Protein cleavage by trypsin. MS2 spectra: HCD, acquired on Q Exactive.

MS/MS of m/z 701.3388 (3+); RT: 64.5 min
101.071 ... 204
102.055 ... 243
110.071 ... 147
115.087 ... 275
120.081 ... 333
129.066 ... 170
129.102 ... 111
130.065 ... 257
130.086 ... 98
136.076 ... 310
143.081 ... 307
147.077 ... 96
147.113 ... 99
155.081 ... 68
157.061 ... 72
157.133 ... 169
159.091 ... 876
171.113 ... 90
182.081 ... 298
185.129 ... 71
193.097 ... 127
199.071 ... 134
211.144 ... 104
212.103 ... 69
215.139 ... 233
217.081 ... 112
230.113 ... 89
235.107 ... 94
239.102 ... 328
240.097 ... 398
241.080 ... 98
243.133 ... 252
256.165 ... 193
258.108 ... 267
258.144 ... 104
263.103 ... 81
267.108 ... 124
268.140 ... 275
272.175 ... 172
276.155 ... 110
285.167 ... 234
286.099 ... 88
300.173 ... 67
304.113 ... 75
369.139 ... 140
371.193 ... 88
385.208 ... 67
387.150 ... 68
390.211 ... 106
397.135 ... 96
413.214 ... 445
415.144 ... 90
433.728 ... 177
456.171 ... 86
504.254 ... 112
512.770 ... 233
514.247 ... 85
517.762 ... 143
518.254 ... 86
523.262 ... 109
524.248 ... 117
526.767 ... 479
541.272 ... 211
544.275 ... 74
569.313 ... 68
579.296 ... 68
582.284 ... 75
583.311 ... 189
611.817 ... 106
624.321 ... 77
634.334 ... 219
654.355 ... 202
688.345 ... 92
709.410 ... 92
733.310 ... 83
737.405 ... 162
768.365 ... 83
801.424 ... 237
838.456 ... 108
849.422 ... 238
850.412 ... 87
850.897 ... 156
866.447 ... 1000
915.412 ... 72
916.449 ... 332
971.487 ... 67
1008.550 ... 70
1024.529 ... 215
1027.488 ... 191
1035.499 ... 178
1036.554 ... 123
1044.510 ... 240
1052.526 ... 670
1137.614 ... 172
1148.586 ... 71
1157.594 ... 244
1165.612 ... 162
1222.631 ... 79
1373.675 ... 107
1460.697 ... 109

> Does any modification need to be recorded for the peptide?
Nope.

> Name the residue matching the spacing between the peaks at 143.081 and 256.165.
Difference 113.084, in line with leucine or isoleucine (L/I) (residue mass 113.084).

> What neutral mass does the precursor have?
Mass (neutral) 2100.995 Da, computed as (m/z − 1.00728) × 3.

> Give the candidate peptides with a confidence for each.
{"AAIEQESSELQDFLQHEK": 0.99}

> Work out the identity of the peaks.
101.07 is imm(Q); 102.06 is imm(E); 110.07 is imm(H); 115.09 is a2; 120.08 is imm(F); 129.10 is y1-H2O; 130.09 is y1-NH3; 143.08 is b2; 147.11 is y1; 256.17 is b3; 258.14 is y2-H2O; 276.16 is y2; 304.11 is internal-ESS; 369.14 is internal-EQE-H2O; 371.19 is internal-IEQ; 385.21 is b4; 387.15 is internal-EQE; 413.21 is y3; 514.25 is y8-NH3++; 523.26 is y4-H2O; 524.25 is y4-NH3; 541.27 is y4; 579.30 is y9++; 654.36 is y5; 801.42 is y6; 850.90 is y14-NH3++; 915.41 is y15-NH3++; 916.45 is y7; 1027.49 is y8-NH3; 1044.51 is y8; 1157.59 is y9; 1373.68 is y11; 1460.70 is y12

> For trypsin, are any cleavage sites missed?
No.

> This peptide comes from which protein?
Cornetto, isoform C (corn, Q8IQ73), residues 503 to 520.

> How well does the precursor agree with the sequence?
That is an error of -0.9 ppm, since the calculated m/z is 701.3394.